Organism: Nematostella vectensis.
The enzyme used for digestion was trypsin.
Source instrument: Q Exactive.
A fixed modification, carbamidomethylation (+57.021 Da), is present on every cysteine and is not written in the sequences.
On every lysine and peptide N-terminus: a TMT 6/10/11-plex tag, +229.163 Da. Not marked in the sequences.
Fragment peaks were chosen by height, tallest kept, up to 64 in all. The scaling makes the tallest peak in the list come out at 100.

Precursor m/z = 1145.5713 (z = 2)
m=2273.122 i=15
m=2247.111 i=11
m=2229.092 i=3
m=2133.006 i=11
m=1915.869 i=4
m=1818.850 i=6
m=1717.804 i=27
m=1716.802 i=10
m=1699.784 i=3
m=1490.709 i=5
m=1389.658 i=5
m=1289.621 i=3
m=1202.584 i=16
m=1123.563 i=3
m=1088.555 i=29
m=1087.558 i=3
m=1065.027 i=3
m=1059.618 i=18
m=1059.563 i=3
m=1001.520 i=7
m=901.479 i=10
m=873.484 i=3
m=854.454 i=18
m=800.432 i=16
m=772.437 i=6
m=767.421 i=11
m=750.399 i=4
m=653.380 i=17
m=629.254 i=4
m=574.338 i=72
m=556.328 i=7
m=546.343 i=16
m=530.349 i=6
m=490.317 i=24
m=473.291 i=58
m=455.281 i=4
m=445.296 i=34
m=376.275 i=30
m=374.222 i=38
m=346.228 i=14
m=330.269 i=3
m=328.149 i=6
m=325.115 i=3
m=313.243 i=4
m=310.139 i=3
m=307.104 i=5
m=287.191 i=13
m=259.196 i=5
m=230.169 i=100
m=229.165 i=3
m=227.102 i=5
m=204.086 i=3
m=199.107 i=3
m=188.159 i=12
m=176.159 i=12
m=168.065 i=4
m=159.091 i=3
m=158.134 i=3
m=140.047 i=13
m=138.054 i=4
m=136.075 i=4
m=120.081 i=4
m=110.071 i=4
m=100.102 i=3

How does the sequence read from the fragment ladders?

Precursor (2+) at m/z 1145.5713: neutral mass 2289.128 Da.

Take water plus a proton (19.018) as the start and read the y series from the C-terminus:
y1 376.275: +357.257 = K(+229.16)
y2 490.317: +114.042 = N
y3 653.380: +163.063 = Y
y4 767.421: +114.041 = N
y5 854.454: +87.033 = S
y6 1001.520: +147.066 = F
y7 1088.555: +87.035 = S
y9 1389.658: +301.103 = perhaps D + W (order unknown)
y10 1490.709: +101.051 = T
y12 1716.802: +226.093 = perhaps E + P (order unknown)
Subtract the last y ion from the whole peptide (MH+): 573.33 = a stretch of undetermined residues

b series read N-terminus first; origin at a proton (1.007):
b1 287.191: +286.184 = G with the terminal +229.16
b2 374.222: +87.031 = S
b3 473.291: +99.069 = V
b4 574.338: +101.047 = T
b6 800.432: +226.094 = perhaps E + P (order unknown)
b7 901.479: +101.047 = T
b8 1087.558: +186.079 = W
b9 1202.584: +115.026 = D
b10 1289.621: +87.037 = S

The steps fix GSVT{226.094}TWDSFSNYNK, where a mass stands for residues that they leave open.

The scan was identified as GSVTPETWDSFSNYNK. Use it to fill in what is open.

PE weighs 226.095, for the gap of 226.094.
The peptide's calculated mass is 2289.132 Da.

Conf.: almost certain, 99%
Fragment assignments: 120.081 -> immonium F, 136.075 -> immonium Y, 159.091 -> immonium W, 199.107 -> internal-TP, 227.102 -> internal-PE, 230.169 -> intact tag, 259.196 -> a1, 287.191 -> b1, 310.139 -> internal-TPE-H2O, 328.149 -> internal-TPE, 346.228 -> a2, 374.222 -> b2, 376.275 -> y1, 445.296 -> a3, 455.281 -> b3-H2O, 473.291 -> b3, 490.317 -> y2, 546.343 -> a4, 556.328 -> b4-H2O, 574.338 -> b4, 629.254 -> internal-PETWD, 653.380 -> y3, 750.399 -> y4-NH3, 767.421 -> y4, 772.437 -> a6, 800.432 -> b6, 854.454 -> y5, 873.484 -> a7, 901.479 -> b7, 1001.520 -> y6, 1059.563 -> a8, 1087.558 -> b8, 1088.555 -> y7, 1202.584 -> b9, 1289.621 -> b10, 1389.658 -> y9, 1490.709 -> y10, 1699.784 -> y12-NH3, 1716.802 -> y12